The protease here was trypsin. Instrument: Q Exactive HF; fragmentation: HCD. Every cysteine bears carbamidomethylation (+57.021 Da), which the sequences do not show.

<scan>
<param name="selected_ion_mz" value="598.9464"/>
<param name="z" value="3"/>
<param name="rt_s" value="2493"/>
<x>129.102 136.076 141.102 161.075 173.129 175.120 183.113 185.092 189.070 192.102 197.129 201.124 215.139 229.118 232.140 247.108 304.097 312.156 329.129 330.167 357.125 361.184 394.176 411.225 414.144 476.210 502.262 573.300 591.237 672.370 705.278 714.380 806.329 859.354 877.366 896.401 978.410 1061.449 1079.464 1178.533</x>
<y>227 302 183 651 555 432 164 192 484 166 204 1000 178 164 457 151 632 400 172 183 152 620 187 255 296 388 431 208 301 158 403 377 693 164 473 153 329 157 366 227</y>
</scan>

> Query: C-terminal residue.
R = arginine.

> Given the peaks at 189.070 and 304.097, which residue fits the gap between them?
Between the peaks lies a gap of 115.027, matching aspartate (D), for which the residue mass is 115.027.

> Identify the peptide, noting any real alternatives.
GMDITVVTTATNDDEGR
Confidence in the match: 99%
Other possibilities: none in contention

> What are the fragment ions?
a2 161.075
int(TV-28) 173.129
y1 175.120
int(TV-18) 183.113
b2 189.070
int(IT-18) 197.129
int(TV) 201.124
int(IT) 215.139
int(DI) 229.118
y2 232.140
b3 304.097
int(DIT-18) 312.156
int(DIT) 330.167
y3 361.184
y4 476.210
y5 591.237
y6 705.278
y7 806.329
y8-18 859.354
y8 877.366
y9 978.410
y10-18 1061.449
y10 1079.464
y11 1178.533

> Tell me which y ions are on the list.
y1, y2, y3, y4, y5, y6, y7, y8, y9, y10 and y11.